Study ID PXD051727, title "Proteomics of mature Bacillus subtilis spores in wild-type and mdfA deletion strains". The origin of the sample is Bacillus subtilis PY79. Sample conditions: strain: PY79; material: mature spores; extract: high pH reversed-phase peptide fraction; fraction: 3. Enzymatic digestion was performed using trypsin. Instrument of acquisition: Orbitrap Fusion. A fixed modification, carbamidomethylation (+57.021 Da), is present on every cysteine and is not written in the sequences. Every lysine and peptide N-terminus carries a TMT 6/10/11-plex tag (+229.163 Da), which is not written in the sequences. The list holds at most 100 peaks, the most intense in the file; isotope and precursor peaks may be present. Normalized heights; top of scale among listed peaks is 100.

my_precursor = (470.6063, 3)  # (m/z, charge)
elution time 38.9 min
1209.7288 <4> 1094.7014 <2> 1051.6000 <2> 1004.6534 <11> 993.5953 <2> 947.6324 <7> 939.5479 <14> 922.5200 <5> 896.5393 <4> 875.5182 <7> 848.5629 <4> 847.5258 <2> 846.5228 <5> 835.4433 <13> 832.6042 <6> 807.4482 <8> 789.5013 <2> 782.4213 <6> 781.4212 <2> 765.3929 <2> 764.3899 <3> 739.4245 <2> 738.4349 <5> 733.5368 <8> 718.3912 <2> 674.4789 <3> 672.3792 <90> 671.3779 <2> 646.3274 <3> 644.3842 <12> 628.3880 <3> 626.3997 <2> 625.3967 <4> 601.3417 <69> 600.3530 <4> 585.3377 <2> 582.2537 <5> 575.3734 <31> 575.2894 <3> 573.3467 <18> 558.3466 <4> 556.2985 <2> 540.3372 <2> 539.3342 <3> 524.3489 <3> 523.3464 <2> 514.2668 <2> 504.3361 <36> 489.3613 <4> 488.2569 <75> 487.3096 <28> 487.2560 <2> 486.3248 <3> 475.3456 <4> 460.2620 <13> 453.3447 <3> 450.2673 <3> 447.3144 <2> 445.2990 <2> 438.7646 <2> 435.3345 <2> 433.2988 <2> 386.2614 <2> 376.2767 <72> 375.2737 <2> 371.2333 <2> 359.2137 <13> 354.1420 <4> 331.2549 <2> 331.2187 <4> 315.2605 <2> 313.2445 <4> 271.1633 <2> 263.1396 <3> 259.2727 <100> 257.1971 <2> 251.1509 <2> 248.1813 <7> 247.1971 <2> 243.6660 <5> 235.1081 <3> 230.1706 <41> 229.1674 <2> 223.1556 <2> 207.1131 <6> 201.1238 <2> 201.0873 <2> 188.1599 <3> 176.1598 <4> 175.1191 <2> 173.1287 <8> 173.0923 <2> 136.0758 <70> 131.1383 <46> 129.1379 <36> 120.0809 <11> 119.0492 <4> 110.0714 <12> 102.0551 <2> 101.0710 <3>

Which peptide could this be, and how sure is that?
EEIAYAQK [very strong]

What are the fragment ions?
immonium Q (101.0710), immonium E (102.0551), tag reporter (129.1379), tag reporter (131.1383), immonium Y (136.0758), internal AY-CO (207.1131), tag ion (230.1706), internal AY (235.1081), a_1 (331.2187), b_1 (359.2137), y_1 (376.2767), a_2 (460.2620), y_2-H2O (486.3248), y_2-NH3 (487.3096), b_2 (488.2569), y_2 (504.3361), y_3-NH3 (558.3466), a_3 (573.3467), y_3 (575.3734), b_3 (601.3417), a_4 (644.3842), b_4 (672.3792), y_4 (738.4349), a_5 (807.4482), b_5 (835.4433), y_7 (1051.6000)

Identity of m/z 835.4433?
The peak at m/z 835.4433 comes from b_5, that is, the first 5 residues (EEIAY), charge 1+.